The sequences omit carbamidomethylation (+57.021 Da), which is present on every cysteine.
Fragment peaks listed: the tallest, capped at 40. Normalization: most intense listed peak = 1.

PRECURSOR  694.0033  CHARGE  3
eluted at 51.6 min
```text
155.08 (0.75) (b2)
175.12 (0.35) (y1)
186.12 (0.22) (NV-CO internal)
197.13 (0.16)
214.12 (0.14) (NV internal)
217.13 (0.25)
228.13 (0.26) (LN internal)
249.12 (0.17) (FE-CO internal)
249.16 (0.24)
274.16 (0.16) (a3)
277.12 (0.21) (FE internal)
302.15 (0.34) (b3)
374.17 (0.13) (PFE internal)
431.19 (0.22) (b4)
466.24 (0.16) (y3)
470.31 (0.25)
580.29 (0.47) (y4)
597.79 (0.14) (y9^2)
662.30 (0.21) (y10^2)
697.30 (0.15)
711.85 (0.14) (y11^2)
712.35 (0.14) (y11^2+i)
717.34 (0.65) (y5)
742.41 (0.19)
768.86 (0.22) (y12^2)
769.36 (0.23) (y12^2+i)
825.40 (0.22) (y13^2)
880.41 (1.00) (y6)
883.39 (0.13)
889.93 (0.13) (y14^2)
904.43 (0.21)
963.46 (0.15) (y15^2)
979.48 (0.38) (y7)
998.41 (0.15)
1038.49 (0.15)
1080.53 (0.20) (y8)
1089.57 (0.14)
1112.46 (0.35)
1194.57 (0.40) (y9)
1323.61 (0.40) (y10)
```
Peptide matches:
1. GPFELNVENTVYHNYQR (prob. 0.99)
Mods: none

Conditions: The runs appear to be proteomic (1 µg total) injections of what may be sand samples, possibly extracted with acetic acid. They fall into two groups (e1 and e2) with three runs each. The peptides result from digestion with trypsin. Ion dissociation was performed by HCD.